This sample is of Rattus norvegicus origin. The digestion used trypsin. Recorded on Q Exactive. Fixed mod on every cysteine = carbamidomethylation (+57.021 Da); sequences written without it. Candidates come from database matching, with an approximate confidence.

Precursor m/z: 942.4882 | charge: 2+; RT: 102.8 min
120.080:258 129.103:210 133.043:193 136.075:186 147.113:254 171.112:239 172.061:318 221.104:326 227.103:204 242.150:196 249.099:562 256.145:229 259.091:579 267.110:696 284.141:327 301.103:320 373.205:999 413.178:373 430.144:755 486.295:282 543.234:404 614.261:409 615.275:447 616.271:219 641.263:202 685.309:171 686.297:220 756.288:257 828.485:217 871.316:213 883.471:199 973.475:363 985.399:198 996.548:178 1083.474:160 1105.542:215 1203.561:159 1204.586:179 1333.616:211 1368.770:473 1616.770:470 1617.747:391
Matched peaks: 147.113: y1 | 373.205: y3 | 486.295: y4 | 828.485: y7 | 1368.770: y12 | 171.112: b2 | 242.150: b3 | 129.103: y1-H2O | 133.043: imm C(cam)
Rank 1: GLACNPGCIITQILPEK, strong
Chemical formula: C81H138N22O25S2 | Precursor error: -1.4 ppm | Explained intensity: 23% | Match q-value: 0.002 | From protein: Alpha-galactosidase (Gla, A0ABK0LNX9) | Position in protein: 377-393 | Organism: Rattus norvegicus | Precursor neutral mass: 1882.962 Da